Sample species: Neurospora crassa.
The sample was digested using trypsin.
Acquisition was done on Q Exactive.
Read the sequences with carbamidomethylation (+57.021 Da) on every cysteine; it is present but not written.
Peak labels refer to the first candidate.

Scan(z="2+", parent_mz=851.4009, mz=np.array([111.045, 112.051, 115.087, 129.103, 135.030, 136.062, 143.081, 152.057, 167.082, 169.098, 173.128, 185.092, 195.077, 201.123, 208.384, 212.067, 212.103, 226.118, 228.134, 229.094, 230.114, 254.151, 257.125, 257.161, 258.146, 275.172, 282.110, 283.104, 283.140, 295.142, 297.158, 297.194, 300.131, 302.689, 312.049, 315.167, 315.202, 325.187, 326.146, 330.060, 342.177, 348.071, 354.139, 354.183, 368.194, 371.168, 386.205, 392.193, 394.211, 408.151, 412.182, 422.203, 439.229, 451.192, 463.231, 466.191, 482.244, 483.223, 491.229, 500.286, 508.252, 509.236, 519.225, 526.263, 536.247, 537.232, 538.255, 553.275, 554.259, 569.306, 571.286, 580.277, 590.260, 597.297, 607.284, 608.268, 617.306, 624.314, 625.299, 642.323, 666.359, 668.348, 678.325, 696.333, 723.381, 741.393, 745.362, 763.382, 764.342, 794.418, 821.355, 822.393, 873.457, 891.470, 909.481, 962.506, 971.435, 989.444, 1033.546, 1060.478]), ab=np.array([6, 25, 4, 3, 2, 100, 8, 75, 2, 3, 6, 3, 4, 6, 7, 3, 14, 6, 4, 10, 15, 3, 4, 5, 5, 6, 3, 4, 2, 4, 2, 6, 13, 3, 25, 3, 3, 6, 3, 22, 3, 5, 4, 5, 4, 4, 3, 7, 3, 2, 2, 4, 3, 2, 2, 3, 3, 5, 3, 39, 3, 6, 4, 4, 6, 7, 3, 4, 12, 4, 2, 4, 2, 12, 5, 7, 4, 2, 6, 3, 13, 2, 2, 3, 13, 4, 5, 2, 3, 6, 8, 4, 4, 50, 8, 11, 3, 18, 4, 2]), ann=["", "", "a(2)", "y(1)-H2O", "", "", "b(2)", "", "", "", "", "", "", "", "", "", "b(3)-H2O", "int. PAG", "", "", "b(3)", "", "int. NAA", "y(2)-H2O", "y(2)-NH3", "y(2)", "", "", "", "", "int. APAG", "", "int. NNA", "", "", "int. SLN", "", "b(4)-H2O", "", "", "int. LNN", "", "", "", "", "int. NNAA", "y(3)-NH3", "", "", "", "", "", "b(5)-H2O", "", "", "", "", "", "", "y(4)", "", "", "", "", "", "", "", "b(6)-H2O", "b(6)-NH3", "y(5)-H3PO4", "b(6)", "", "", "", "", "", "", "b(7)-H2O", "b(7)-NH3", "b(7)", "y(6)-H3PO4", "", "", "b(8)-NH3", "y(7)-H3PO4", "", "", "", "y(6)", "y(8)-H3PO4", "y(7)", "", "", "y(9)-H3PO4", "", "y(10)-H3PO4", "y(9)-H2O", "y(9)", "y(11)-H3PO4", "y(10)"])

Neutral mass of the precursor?
From (m/z − 1.00728) × 2 we get 1700.787 Da.

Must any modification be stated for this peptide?
Yes, phosphorylation on S13.

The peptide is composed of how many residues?
Residue count: 17.

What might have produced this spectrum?
AASLNNAAPAGPS[Phospho]PQQK
Confidence: 99%